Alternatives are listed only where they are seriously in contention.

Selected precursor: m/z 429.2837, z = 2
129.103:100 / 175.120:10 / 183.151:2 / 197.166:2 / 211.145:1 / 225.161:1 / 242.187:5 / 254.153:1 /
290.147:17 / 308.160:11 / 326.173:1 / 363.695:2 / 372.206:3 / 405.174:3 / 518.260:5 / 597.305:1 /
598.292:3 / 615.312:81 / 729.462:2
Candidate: KLIQTVR (prob. 0.90)
Molecular formula: C38H72N12O10
Precursor error: +4.0 ppm
Observed mass: 856.553 Da
Residues whose order the peaks leave open: I3-V6
Marked peaks:
175.120 → y1
225.161 → b2-17
242.187 → b2
729.462 → y6

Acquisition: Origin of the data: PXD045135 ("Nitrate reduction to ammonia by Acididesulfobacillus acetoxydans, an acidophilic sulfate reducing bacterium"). The biological source of the sample is Acididesulfobacillus acetoxydans. Experimental condition: strain: DSM 29876; material: cells; medium: anoxic basal medium with glycerol and yeast extract; time: mid-exponential phase; treatment: nitrate as electron acceptor (20 mM nitrate). Digestion: trypsin. Note that the data were acquired on Orbitrap Exploris 480 with HCD fragmentation.